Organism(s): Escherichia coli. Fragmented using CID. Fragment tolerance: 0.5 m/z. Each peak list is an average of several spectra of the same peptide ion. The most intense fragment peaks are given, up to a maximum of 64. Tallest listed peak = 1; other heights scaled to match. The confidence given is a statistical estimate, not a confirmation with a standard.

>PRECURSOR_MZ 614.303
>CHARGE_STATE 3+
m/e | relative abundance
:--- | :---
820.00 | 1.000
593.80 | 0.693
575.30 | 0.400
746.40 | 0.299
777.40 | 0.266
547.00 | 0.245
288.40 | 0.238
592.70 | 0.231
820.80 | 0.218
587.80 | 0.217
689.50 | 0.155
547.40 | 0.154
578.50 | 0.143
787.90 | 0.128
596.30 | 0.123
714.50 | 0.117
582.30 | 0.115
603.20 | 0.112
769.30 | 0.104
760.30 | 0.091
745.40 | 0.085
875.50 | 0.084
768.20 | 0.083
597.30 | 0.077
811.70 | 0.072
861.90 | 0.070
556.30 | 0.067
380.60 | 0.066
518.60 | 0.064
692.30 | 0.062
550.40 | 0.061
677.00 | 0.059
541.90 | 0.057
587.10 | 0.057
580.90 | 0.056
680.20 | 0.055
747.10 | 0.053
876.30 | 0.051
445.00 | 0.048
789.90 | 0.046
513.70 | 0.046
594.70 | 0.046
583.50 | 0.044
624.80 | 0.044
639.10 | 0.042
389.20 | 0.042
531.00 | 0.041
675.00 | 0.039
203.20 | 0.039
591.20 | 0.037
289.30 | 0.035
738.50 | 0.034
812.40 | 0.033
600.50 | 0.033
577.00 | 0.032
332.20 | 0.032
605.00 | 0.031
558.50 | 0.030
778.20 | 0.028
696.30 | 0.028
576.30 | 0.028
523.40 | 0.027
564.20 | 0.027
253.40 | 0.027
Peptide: TTFNEVNM[+15.9949]KPIM[+15.9949]DLR (prob. 0.99)
Mods: oxidation on M8 and oxidation on M12
Calculated mass: 1839.8859 Da
Explained intensity: 41%
Cleavages seen: 9 of 14
Matched peaks: b2 = 203.20, y2 = 288.40, y7^2+ = 445.00, y13^3+ = 547.00, y4 = 550.40, y9^2+ = 575.30, y10^2+ = 624.80, y11^2+ = 689.50, b6 = 692.30, y12^2+ = 746.40, y6 = 760.30, b13^2+ = 777.40, y13^2+ = 820.00